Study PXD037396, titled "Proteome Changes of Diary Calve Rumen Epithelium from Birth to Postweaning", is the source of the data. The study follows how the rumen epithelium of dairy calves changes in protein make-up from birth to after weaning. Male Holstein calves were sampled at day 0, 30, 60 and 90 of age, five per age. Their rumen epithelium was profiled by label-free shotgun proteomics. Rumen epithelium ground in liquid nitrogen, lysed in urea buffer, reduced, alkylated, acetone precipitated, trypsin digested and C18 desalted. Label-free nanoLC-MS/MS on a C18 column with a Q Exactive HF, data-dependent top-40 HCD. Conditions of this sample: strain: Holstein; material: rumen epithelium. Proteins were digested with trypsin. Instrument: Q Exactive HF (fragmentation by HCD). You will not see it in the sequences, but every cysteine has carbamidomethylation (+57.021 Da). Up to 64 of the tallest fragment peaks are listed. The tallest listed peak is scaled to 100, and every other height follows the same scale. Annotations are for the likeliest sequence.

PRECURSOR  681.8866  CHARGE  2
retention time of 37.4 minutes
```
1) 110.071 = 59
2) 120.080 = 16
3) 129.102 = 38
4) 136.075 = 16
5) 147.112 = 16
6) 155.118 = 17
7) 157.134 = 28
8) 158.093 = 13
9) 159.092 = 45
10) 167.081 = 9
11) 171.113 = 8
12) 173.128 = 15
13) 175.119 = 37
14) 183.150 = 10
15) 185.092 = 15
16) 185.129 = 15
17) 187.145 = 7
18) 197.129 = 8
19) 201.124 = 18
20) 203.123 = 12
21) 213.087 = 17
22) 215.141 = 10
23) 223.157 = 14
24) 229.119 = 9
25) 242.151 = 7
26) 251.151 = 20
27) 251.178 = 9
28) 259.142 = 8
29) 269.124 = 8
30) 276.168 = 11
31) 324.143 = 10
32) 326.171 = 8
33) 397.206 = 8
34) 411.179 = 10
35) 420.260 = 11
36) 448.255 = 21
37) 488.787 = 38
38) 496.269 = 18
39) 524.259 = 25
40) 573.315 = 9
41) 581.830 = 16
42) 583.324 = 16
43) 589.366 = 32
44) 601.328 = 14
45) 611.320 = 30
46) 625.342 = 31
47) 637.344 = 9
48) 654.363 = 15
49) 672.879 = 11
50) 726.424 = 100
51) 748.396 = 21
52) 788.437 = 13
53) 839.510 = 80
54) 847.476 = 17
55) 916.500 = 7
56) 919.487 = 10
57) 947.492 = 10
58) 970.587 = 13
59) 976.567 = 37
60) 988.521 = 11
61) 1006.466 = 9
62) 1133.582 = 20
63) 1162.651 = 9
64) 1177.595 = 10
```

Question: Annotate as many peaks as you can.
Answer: 175.119 is y1, 276.168 is y2, 589.366 is y5, 726.424 is y6, 839.510 is y7, 420.260 is y7^2, 976.567 is y8, 488.787 is y8^2, 1162.651 is y9, 581.830 is y9^2, 625.342 is y10^2, 201.124 is b2, 524.259 is b4, 637.344 is b5, 158.093 is y1-NH3, 259.142 is y2-NH3, 573.315 is y9-NH3^2, 173.128 is a2, 496.269 is a4, 672.879 is p-H2O^2, 187.145 is int LT-CO, 197.129 is int LT-H2O, 215.141 is int LT, 223.157 is int HL-CO, 251.151 is int HL, 324.143 is int WH, 411.179 is int SWH, 110.071 is immonium H, 159.092 is immonium W

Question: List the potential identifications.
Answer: ISWHLHSLLTR (firm)

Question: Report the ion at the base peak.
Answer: m/z 726.424 corresponds to y6, i.e. the last 6 residues (HSLLTR), charge 1+.